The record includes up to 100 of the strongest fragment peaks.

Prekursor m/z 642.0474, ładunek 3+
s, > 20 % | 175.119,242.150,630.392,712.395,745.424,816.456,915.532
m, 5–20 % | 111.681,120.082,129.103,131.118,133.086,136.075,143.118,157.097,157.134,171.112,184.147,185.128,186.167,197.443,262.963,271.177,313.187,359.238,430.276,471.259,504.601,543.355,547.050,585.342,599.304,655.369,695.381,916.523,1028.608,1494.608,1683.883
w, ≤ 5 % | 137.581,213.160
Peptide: IQATGIAGLAIVADSLAAIR - 99%
Elemental formula: C85H150N24O26
Calculated monoisotopic mass: 1923.1153 Da
Precursor error: +2.6 ppm
Explained intensity: 76%
Measured neutral mass: 1923.120 Da
Residues whose order the peaks leave open: I1-Q2, T4-G5, I6-A7, L9-A10, A18-I19
Peaks accounted for:
- 143.118: int GI-CO
- 157.134: int IA-CO
- 171.112: int GI
- 175.119: y1
- 185.128: int IA
- 213.160: int IV
- 242.150: b2
- 271.177: y2-NH3
- 313.187: b3
- 359.238: y3
- 430.276: y4
- 471.259: b5
- 543.355: y5
- 630.392: y6
- 655.369: b7
- 695.381: b8-NH3
- 712.395: b8
- 745.424: y7
- 816.456: y8
- 915.532: y9
- 1028.608: y10

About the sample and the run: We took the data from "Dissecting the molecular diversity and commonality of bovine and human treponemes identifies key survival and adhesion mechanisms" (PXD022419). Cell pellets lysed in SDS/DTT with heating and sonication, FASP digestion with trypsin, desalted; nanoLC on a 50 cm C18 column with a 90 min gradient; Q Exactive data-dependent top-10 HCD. Sample details: organism: Treponema pedis; material: cell pellet. Protease for the digest: trypsin. The mass spectrometer used for acquisition was Q Exactive.